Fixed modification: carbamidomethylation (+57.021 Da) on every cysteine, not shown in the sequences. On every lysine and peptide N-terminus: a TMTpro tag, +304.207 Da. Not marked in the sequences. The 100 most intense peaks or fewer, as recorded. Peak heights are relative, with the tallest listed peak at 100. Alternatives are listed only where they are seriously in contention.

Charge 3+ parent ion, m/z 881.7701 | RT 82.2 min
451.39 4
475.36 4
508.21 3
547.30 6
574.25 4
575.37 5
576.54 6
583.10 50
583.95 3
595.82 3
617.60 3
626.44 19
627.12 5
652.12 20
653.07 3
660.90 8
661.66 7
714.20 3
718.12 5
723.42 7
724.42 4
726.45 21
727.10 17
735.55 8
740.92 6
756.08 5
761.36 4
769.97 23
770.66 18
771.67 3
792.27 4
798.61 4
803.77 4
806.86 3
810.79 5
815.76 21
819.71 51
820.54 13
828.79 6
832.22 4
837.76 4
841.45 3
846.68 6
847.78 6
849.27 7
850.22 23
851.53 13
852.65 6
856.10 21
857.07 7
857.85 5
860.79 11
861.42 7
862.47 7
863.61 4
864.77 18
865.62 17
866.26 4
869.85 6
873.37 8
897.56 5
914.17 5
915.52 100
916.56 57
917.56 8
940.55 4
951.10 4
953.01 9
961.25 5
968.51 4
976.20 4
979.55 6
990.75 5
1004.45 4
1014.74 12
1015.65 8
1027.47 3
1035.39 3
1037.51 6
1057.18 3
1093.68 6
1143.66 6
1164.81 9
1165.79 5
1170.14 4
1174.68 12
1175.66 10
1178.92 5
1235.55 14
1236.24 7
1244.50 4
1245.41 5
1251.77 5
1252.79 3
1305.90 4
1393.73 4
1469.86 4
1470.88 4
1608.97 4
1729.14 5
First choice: GLTFQQNASSMCVPDQDTAIR (99%)
Monoisotopic mass: 2642.2753 Da | Cleavages seen: 13 of 20 | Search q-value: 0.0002
Peak assignments: 475.36 = b2; 575.37 = y5; 576.54 = b3; 583.10 = b8^2; 626.44 = b9^2; 723.42 = b4; 724.42 = b4 iso1; 726.45 = b11-H2O^2; 735.55 = b11^2; 815.76 = b12^2; 851.53 = b5; 852.65 = b5 iso1; 856.10 = b13-H2O^2; 915.52 = y8; 916.56 = y8 iso1; 961.25 = y17^2; 979.55 = b6; 1014.74 = y9; 1015.65 = y9 iso1; 1093.68 = b7; 1164.81 = b8; 1165.79 = b8 iso1; 1174.68 = y10; 1175.66 = y10 iso1; 1235.55 = b20^2; 1251.77 = b9; 1252.79 = b9 iso1; 1469.86 = b11; 1470.88 = b11 iso1

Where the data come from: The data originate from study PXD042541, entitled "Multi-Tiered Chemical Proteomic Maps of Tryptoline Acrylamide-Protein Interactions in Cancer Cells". Origin (species): Homo sapiens. Sample conditions: strain: Ramos; material: cells. Proteolytic enzyme: trypsin. The spectra were recorded with CID fragmentation. Fragments were measured at unit resolution, so match them within 0.5 m/z.